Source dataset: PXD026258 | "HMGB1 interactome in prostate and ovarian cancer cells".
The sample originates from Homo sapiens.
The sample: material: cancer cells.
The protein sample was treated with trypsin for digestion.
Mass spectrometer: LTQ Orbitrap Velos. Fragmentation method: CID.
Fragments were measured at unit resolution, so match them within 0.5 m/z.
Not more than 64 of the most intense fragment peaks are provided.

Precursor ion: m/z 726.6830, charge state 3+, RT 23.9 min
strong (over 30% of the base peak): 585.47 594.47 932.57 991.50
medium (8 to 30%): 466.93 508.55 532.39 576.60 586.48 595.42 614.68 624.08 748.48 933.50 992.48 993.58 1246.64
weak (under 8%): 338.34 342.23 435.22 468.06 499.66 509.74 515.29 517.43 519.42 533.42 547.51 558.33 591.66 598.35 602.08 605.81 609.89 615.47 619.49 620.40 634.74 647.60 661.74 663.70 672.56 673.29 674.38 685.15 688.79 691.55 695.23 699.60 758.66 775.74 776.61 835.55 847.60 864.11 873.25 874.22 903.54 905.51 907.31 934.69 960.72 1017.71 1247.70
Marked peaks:
594.47  y12^2
991.50  b11
585.47  y12-H2O^2
932.57  y9
466.93  y9^2
992.48  b11 iso1
933.50  y9 iso1
624.08  b14^2
576.60  y18-H2O^3
748.48  y7
1246.64  b14
1247.70  b14 iso1
873.25  y18^2
1017.71  y21^2
519.42  y5
Top candidate: GSDSSSEKGGVPGTPSTQSLGSR
Confidence in the match: secure
Calculated mass: 2177.0196 Da
Precursor mass error: +3.5 ppm
Cleavages seen: 6 of 22
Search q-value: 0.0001
Protein: Protein Aster-A (GRAMD1A, Q96CP6)
Measured neutral mass: 2177.027 Da
Order not shown by the fragments: G1-S2, D3-S5, S6-V11, P12-T14, P15-S16, T17-Q18, S19-R23